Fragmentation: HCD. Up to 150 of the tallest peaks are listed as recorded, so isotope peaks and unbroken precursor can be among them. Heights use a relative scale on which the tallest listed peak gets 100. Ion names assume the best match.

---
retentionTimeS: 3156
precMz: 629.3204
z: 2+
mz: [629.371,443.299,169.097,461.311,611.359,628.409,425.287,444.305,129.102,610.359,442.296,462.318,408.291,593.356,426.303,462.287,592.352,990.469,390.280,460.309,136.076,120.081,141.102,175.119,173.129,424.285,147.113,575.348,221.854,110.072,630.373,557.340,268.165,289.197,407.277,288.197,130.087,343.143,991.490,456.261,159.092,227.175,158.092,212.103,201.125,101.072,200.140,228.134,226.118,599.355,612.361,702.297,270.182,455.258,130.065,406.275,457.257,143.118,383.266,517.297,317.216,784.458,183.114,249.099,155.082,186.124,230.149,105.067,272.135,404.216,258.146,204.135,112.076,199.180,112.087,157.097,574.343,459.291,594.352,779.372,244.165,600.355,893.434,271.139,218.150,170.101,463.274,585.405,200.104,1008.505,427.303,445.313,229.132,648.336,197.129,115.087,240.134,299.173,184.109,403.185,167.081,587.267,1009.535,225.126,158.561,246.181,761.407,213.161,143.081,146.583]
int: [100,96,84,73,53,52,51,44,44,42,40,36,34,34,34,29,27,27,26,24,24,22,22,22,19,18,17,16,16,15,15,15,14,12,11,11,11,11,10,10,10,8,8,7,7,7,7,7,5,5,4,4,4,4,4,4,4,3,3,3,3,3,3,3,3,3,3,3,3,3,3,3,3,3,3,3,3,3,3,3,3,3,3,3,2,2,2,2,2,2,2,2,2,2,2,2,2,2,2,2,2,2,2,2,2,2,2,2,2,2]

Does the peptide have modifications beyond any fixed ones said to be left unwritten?
None to report.

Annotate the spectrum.
y1 at 147.113 | y2 at 218.150 | y4 at 404.216 | y5 at 517.297 | y6 at 648.336 | y7 at 779.372 | y8 at 893.434 | y9 at 990.469 | b2 at 169.097 | b3 at 268.165 | y1-H2O at 129.102 | y1-NH3 at 130.087 | y2-H2O at 200.140 | y2-NH3 at 201.125 | a2 at 141.102 | b2 isotope at 170.101

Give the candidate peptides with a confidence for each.
1. PAVPNMMIDAAK (confidence 99%)

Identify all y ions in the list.
y1, y2, y4, y5, y6, y7, y8 and y9.

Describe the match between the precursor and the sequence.
theoretical_mz=629.3201; error=+0.4 ppm.

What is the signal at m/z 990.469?
The annotation at m/z 990.469 is y9, which stands for the last 9 residues (PNMMIDAAK), charge 1+.

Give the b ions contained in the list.
b2 and b3.